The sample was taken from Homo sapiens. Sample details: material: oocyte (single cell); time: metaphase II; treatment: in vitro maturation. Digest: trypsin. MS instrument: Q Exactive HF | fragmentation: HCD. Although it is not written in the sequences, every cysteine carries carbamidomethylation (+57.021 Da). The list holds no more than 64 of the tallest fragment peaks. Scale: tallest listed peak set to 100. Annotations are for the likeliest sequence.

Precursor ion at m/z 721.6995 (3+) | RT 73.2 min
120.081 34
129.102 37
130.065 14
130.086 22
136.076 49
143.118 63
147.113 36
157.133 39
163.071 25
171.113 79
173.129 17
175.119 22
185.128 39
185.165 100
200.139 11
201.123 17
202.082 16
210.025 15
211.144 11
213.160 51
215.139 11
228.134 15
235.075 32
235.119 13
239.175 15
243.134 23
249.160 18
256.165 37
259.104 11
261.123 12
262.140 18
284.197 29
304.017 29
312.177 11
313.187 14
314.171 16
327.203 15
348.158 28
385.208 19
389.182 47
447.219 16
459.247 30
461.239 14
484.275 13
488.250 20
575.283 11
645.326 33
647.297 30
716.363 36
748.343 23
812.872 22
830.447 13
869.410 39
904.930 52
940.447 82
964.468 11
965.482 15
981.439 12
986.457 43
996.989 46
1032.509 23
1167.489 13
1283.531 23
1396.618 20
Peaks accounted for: y1 = 147.11, y2 = 262.14, y4 = 447.22, y6 = 647.30, y11 = 1283.53, y12 = 1396.62, y13++ = 748.34, y14++ = 812.87, y15++ = 869.41, y16++ = 904.93, y17++ = 940.45, y18++ = 996.99, y19++ = 1032.51, b2 = 171.11, b3 = 284.20, y1-H2O = 129.10, y1-NH3 = 130.09, a2 = 143.12, internal AIA = 256.17, internal ALE = 314.17, internal AIAA = 327.20, internal AALE = 385.21
Sequence: VAIAALEVLEEENLAENADK + a sodium ion in place of a proton (+21.982 Da) (site open) (90%)
Source protein: Ornithine aminotransferase, mitochondrial (OAT, P04181)
Protein positions: 332-351
Taxon: Homo sapiens
Precursor neutral mass: 2162.077 Da